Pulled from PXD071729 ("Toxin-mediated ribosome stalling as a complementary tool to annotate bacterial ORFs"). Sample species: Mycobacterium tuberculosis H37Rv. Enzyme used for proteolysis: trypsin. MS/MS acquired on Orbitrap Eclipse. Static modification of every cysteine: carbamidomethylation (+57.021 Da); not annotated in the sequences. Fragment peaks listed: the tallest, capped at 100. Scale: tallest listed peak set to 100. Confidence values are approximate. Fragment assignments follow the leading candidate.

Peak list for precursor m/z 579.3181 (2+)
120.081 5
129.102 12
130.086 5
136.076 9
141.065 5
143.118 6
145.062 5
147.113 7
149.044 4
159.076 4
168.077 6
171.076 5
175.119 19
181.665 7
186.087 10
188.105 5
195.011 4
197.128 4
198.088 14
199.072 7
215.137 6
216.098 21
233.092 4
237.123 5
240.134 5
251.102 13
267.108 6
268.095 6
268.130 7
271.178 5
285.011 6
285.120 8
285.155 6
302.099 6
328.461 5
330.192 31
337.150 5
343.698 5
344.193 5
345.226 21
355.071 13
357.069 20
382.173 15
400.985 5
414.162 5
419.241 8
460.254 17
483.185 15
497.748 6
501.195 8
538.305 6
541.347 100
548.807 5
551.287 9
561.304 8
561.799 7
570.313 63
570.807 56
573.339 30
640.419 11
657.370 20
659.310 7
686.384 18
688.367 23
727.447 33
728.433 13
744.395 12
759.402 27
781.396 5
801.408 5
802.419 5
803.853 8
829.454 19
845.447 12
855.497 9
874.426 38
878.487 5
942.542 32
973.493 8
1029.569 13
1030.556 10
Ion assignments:
y1: 175.119
a2: 188.105
b2-H2O: 198.088
b2-NH3: 199.072
b2: 216.098
y5++: 271.178
b3-H2O: 285.120
b4-NH3: 414.162
b5-NH3: 501.195
y5: 541.347
precursor-H2O++: 570.313
precursor-NH3++: 570.807
y6: 640.419
y7: 727.447
y8: 855.497
y9: 942.542
y10: 1029.569
Potential peptides: {"QSSQSVPGLVR": "confident"}
Precursor mass error: +1.4 ppm; Bonds covered: 7 of 10; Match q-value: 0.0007; Observed mass: 1156.622 Da